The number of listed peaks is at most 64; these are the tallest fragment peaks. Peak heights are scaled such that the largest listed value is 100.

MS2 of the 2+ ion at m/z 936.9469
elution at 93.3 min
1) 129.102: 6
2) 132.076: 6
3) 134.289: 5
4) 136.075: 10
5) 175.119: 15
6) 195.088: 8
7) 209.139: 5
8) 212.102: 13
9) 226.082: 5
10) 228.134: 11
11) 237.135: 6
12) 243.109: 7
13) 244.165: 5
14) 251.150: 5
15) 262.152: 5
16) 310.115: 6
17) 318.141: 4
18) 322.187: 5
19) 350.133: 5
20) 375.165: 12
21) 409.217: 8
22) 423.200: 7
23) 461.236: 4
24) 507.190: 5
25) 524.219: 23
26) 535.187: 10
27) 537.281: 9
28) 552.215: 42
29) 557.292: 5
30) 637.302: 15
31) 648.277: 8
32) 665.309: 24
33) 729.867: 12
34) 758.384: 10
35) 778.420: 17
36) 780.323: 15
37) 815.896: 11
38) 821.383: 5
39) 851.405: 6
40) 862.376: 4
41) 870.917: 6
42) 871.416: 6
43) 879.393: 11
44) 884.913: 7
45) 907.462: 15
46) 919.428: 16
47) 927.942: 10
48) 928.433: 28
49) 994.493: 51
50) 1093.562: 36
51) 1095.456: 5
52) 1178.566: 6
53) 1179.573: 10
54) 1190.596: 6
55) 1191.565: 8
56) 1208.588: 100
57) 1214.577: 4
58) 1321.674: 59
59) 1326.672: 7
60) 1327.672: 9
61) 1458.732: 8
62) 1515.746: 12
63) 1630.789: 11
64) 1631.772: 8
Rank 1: NQDGHIDVSEIQQSFR (0.99)
Formula: C78H121N25O29
Monoisotopic mass: 1871.8762 Da
Precursor error: +1.6 ppm
Explained intensity: 78%
Bonds covered: 13 of 15
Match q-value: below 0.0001
Protein: Mitochondrial adenyl nucleotide antiporter SLC25A23 (Slc25a23, Q6GQS1)
Position in protein: 91-106
Measured neutral mass: 1871.879 Da
Annotation:
y1	175.119
y2	322.187
y3	409.217
y4	537.281
y6	778.420
y7	907.462
y8	994.493
y9	1093.562
y10	1208.588
y11	1321.674
y12	1458.732
y12^2	729.867
y13	1515.746
y13^2	758.384
y14	1630.789
y14^2	815.896
b2	243.109
b5	552.215
b6	665.309
b7	780.323
b8	879.393
b10	1095.456
y10-18	1190.596
y10-17	1191.565
y15-18^2	870.917
y15-17^2	871.416
b2-17	226.082
b5-17	535.187
b6-17	648.277
b8-17	862.376
a5	524.219
a6	637.302
a8	851.405
prec-18^2	927.942
prec-17^2	928.433
int GH	195.088
int HI	251.150
int DGH	310.115
int DGHI	423.200

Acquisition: The sample is from Mus musculus. The sample: genotype: wild type. The digest was prepared with trypsin. Fragmentation was carried out by HCD, with Q Exactive Plus as the instrument.